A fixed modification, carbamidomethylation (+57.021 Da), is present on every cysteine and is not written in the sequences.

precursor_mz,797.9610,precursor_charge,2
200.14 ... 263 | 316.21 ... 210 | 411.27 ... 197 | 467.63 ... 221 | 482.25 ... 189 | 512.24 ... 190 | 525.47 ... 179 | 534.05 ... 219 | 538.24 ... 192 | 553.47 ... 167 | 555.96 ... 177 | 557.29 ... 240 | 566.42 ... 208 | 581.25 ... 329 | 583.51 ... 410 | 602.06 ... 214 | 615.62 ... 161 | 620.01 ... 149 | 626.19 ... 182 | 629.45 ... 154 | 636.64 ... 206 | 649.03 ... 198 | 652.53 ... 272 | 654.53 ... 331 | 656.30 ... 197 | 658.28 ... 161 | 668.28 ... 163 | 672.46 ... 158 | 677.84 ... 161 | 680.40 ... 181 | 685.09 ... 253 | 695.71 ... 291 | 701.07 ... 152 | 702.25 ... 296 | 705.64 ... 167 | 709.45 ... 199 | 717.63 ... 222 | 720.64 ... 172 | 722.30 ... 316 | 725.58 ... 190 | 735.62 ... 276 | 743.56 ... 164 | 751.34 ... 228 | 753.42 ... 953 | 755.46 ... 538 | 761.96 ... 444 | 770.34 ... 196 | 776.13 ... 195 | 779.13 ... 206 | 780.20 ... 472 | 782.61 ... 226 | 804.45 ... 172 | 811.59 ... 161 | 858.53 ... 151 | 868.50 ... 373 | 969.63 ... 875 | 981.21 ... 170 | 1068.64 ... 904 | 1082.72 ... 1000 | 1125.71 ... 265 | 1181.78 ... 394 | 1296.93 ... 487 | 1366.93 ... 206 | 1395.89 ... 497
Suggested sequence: AQVDVLTLTATPIPR 99%
PTMs: none | Elemental formula: C71H123N19O22 | Error: -1.0 ppm | Bond coverage: 10 of 14 | Order not fixed by the main ion series: A1-Q2, P12-R15
Peak annotations: {"200.14": "b2", "482.25": "y4", "566.42": "y5-NH3", "583.51": "y5", "649.03": "y12²⁺", "654.53": "y6", "709.45": "b7-H2O", "755.46": "y7", "868.50": "y8", "969.63": "y9", "1082.72": "y10", "1181.78": "y11", "1296.93": "y12", "1395.89": "y13"}

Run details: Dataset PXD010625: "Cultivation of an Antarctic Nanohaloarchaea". Experimental condition: run type: fraction series; organism: Candidatus Nanohaloarchaeum antarcticus with Halorubrum lacusprofundi (enrichment co-culture); material: cells (whole cell protein extract); extract: SDS-PAGE gel slice, in-gel trypsin digest; fraction: gel slice 175-315 kDa. Enzymatic digestion was performed using trypsin. The data come from Orbitrap Fusion Lumos. Low-resolution MS/MS; allow 0.5 m/z on fragment masses.